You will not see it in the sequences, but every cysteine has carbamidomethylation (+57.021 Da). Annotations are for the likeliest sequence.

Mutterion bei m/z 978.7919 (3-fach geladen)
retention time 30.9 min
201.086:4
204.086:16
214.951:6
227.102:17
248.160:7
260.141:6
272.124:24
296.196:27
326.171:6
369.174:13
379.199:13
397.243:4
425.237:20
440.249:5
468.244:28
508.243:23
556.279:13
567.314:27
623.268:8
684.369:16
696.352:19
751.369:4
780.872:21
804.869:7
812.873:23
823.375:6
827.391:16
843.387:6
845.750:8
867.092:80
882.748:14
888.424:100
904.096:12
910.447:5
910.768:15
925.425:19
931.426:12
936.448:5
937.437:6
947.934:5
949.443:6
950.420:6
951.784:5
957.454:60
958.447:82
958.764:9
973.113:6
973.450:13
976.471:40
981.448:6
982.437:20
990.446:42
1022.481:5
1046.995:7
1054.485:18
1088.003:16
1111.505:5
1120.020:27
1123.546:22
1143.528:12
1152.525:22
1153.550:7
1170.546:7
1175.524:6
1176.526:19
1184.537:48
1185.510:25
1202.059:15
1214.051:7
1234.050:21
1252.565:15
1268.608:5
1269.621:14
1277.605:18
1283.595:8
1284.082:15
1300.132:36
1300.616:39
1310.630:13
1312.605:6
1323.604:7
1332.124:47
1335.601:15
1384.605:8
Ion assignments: y(2) +TK 248.160; y(3) +M 379.199; y(4) +E 508.243; y(5) +D 623.268; y(6) +K 751.369; y(8) +PQ 976.471; y(10) +EM[Oxidation] 1252.565; y(13)++ +PKM[Oxidation] 812.873; y(16)++ +PEE 990.446; y(17)++ +K 1054.485; y(18)++ +M 1120.020; y(19)++ +E 1184.537; y(20)++ +V 1234.050; y(21)++ +V 1283.595; y(22)++ +P 1332.124; y(23)+++ +E 931.426; b(3) +AAE 272.124; b(4) +P 369.174; b(5) +V 468.244; b(6) +V 567.314; b(7) +E 696.352; b(8) +M 827.391; b(12) 1310.630; b(21)++ 1214.051; y(13)-CH4SO++ 780.872; y(16)-CH4SO++ 958.447; y(16)-H2O++ 981.448; y(17)-CH4SO++ 1022.481; y(18)-CH4SO++ 1088.003; y(18)-NH3++ 1111.505; y(19)-CH4SO++ 1152.525; y(19)-H2O++ 1175.524; y(20)-CH4SO++ 1202.059; y(22)-CH4SO++ 1300.132; y(22)-NH3++ 1323.604; b(23)-NH3++ 1335.601; a(5) 440.249; prec-CH4SO+++ 957.454; prec-NH3+++ 973.113; internal PVV 296.196; internal EPV 326.171; internal EPVV 425.237; internal PVVEM 556.279; internal PVVEMK 684.369; prec-NH3+++ isotope 973.450
Candidate sequences:
#1 AAEPVVEMKPEEPKM[Oxidation]EM[Oxidation]PQKDEMTK, 0.99
PTMs: oxidation on M15 and oxidation on M17
Formula: C123H204N30O44S4
Precursor error: +0.3 ppm
Share of listed intensity explained: 60%
Bonds covered: 16 of 24
Precursor neutral mass: 2933.354 Da

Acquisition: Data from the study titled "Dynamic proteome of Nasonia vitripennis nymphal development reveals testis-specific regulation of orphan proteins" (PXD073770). The sample was taken from Nasonia vitripennis. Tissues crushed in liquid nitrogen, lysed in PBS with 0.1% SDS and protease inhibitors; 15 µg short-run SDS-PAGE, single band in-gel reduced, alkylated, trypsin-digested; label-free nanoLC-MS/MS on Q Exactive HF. Proteins were proteolysed with trypsin. Tandem mass spectra were obtained on Q Exactive HF.